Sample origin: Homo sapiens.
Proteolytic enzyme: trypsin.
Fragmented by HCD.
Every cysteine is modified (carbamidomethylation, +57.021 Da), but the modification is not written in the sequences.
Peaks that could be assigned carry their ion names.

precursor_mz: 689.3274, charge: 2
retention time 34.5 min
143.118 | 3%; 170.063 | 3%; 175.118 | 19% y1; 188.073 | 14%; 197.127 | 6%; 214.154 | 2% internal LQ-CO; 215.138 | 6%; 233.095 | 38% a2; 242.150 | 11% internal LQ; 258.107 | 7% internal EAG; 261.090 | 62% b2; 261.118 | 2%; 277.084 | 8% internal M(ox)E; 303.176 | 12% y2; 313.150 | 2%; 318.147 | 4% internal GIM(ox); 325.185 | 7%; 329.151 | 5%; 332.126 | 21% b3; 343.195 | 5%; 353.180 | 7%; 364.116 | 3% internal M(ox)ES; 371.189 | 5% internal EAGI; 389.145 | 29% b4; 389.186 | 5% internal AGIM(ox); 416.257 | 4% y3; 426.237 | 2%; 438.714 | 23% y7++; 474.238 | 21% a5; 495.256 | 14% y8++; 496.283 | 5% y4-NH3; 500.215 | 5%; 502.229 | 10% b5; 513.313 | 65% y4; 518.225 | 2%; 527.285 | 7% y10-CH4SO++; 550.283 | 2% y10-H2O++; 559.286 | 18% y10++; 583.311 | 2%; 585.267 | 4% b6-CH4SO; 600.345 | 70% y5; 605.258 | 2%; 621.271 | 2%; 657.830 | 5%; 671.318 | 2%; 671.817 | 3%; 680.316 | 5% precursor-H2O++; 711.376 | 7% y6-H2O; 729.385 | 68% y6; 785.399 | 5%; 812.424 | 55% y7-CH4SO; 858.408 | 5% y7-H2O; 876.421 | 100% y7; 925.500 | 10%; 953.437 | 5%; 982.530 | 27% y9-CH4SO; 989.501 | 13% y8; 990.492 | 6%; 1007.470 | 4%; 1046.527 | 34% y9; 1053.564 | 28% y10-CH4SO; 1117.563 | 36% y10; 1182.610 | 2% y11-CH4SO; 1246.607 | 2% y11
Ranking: {"MEAGIM(ox)ESPLQR": "confident"}
PTMs: oxidation on M6 | Monoisotopic mass: 1376.6428 Da | Mass error: -1.9 ppm | Intensity explained: 88% | Cleavages seen: 11 of 11 | Residues the ladder does not order: none